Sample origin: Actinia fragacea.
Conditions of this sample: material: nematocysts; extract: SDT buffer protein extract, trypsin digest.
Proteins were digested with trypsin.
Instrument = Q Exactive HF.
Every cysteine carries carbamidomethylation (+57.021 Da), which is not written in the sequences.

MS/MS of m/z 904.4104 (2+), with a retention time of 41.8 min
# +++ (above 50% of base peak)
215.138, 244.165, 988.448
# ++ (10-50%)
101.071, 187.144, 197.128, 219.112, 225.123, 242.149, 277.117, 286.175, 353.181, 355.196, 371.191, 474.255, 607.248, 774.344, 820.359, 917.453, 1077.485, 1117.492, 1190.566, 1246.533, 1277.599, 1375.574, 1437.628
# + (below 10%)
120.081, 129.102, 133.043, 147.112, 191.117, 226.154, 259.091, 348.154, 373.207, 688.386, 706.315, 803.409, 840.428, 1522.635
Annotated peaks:
m/z 120.081: immonium F
m/z 129.102: y(1)-H2O
m/z 133.043: immonium C(cam)
m/z 147.112: y(1)
m/z 187.144: a(2)
m/z 191.117: AF-CO internal
m/z 197.128: b(2)-H2O
m/z 215.138: b(2)
m/z 219.112: AF internal
m/z 259.091: EE internal
m/z 277.117: FE internal
m/z 286.175: b(3)
m/z 348.154: AFE internal
m/z 607.248: y(5)
m/z 706.315: y(6)
m/z 1117.492: y(10)
m/z 1246.533: y(11)
m/z 1375.574: y(12)
m/z 1522.635: y(13)
Top hit: TLAFEEQ[Deamidated]PANVNDCAK
Estimated probability: 99%
Could also be: none
Modifications: deamidation on Q7 | Precursor mass error: -1.8 ppm | Matched intensity: 39% | From protein: Uncharacterized protein LOC116307644 (LOC116307644, A0A6P8J2I9) | Residues: 34-49 | Observed mass: 1806.806 Da | Residues the ladder does not order: T1-L2, Q7-N10, N12-A15